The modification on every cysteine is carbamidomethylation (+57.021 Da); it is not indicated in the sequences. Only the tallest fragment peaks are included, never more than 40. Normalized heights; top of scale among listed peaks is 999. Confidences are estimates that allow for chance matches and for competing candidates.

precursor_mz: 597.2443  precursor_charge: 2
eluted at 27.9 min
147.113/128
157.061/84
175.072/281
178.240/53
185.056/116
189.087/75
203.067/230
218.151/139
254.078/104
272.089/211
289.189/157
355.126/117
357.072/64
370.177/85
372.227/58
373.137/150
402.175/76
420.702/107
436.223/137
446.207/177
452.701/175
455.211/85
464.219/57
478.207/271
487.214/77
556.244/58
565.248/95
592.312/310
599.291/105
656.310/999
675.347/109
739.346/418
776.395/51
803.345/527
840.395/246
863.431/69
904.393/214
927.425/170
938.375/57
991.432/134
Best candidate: DSSTM(+15.99)GYM(+15.99)AAK, confident, 99%
Modifications: oxidation on M5 and oxidation on M8; Formula: C47H76N12O20S2; Monoisotopic mass: 1192.4740 Da; Mass error: +0.0 ppm; Explained intensity: 80%; Bonds covered: 9 of 10; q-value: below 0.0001
Ions assigned: 147.113 -> y1, 175.072 -> a2, 185.056 -> b2-H2O, 189.087 -> int(ST), 203.067 -> b2, 218.151 -> y2, 272.089 -> b3-H2O, 289.189 -> y3, 370.177 -> y7-CH4SO 2+, 372.227 -> y4-CH4SO, 373.137 -> b4-H2O, 402.175 -> y7 2+, 420.702 -> y8-CH4SO 2+, 436.223 -> y4, 452.701 -> y8 2+, 487.214 -> y9-H2O 2+, 565.248 -> precursor-CH4SO 2+, 592.312 -> y6-CH4SO, 599.291 -> y5, 656.310 -> y6, 739.346 -> y7-CH4SO, 803.345 -> y7, 840.395 -> y8-CH4SO, 904.393 -> y8, 927.425 -> y9-CH4SO, 991.432 -> y9

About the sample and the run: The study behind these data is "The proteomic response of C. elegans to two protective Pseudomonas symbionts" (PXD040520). The sample analysed here came from Caenorhabditis elegans. Sample conditions: material: whole body; genotype: wild type; treatment: Pseudomonas lurida MYb11; time: 12 h post L4 (young adult); medium: peptone-free medium plates. Digestion of the proteins employed trypsin. How were the spectra acquired? On Orbitrap Fusion Lumos, using HCD.